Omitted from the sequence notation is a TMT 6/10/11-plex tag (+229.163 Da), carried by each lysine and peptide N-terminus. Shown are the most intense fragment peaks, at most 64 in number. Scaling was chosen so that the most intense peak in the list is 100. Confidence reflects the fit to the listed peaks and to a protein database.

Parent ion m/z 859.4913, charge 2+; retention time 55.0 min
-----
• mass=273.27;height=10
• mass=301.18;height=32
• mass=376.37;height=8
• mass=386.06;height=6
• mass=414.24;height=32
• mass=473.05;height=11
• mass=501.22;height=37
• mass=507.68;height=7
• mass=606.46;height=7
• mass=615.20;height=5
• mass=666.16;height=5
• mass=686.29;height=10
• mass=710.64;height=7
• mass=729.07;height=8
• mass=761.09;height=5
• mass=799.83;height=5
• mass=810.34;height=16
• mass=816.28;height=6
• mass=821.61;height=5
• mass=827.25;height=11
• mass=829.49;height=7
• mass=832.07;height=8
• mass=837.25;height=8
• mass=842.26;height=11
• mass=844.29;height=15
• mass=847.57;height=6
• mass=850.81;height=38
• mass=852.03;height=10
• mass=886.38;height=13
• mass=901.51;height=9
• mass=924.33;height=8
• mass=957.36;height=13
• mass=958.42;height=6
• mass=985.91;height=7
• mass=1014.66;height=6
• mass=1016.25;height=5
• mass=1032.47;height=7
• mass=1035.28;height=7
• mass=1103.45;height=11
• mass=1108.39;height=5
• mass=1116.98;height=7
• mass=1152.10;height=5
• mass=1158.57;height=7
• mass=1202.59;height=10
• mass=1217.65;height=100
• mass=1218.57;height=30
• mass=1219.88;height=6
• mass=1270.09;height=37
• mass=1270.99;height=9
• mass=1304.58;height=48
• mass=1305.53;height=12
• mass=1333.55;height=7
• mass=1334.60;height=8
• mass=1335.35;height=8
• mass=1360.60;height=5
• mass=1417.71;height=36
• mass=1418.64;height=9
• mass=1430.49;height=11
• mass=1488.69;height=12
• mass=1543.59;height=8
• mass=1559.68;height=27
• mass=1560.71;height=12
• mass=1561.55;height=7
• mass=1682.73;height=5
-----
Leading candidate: ALSPYASLAVNNIR [0.99]
Mods: only the fixed ones
Theoretical neutral mass: 1716.9726 Da
Error: -2.6 ppm
Intensity explained: 54%
Backbone bonds with an ion: 8 of 13
Protein match: RNA-binding protein 5 (RBM5, P52756)
Stretches of unproven order: P4-Y5, S7-L8, N11-R14
Explained peaks:
-----
• mass=273.27;height=10 = ?
• mass=301.18;height=32 = b1
• mass=376.37;height=8 = ?
• mass=386.06;height=6 = a2
• mass=414.24;height=32 = b2
• mass=473.05;height=11 = ?
• mass=501.22;height=37 = b3
• mass=507.68;height=7 = ?
• mass=606.46;height=7 = ?
• mass=615.20;height=5 = y5
• mass=666.16;height=5 = ?
• mass=686.29;height=10 = y6
• mass=710.64;height=7 = ?
• mass=729.07;height=8 = ?
• mass=761.09;height=5 = ?
• mass=799.83;height=5 = ?
• mass=810.34;height=16 = ?
• mass=816.28;height=6 = ?
• mass=821.61;height=5 = ?
• mass=827.25;height=11 = ?
• mass=829.49;height=7 = ?
• mass=832.07;height=8 = ?
• mass=837.25;height=8 = ?
• mass=842.26;height=11 = ?
• mass=844.29;height=15 = ?
• mass=847.57;height=6 = ?
• mass=850.81;height=38 = precursor-H2O++
• mass=852.03;height=10 = ?
• mass=886.38;height=13 = y8
• mass=901.51;height=9 = b7-H2O
• mass=924.33;height=8 = ?
• mass=957.36;height=13 = y9
• mass=958.42;height=6 = y9 M+1
• mass=985.91;height=7 = ?
• mass=1014.66;height=6 = ?
• mass=1016.25;height=5 = ?
• mass=1032.47;height=7 = b8
• mass=1035.28;height=7 = ?
• mass=1103.45;height=11 = b9 or y10-NH3
• mass=1108.39;height=5 = ?
• mass=1116.98;height=7 = ?
• mass=1152.10;height=5 = ?
• mass=1158.57;height=7 = ?
• mass=1202.59;height=10 = b10
• mass=1217.65;height=100 = y11
• mass=1218.57;height=30 = y11 M+1
• mass=1219.88;height=6 = ?
• mass=1270.09;height=37 = ?
• mass=1270.99;height=9 = ?
• mass=1304.58;height=48 = y12
• mass=1305.53;height=12 = y12 M+1
• mass=1333.55;height=7 = ?
• mass=1334.60;height=8 = ?
• mass=1335.35;height=8 = ?
• mass=1360.60;height=5 = ?
• mass=1417.71;height=36 = y13
• mass=1418.64;height=9 = y13 M+1
• mass=1430.49;height=11 = ?
• mass=1488.69;height=12 = ?
• mass=1543.59;height=8 = ?
• mass=1559.68;height=27 = ?
• mass=1560.71;height=12 = ?
• mass=1561.55;height=7 = ?
• mass=1682.73;height=5 = ?
-----

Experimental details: In terms of species, the sample is from Homo sapiens. Experimental condition: material: nuclear lysate; extract: streptavidin enrichment of biotin-tagged chromatin proteins. Enzymatic digestion was performed using trypsin. The instrument was LTQ Orbitrap, and the fragmentation method was CID. MS2 resolution: low (0.5 m/z tolerance).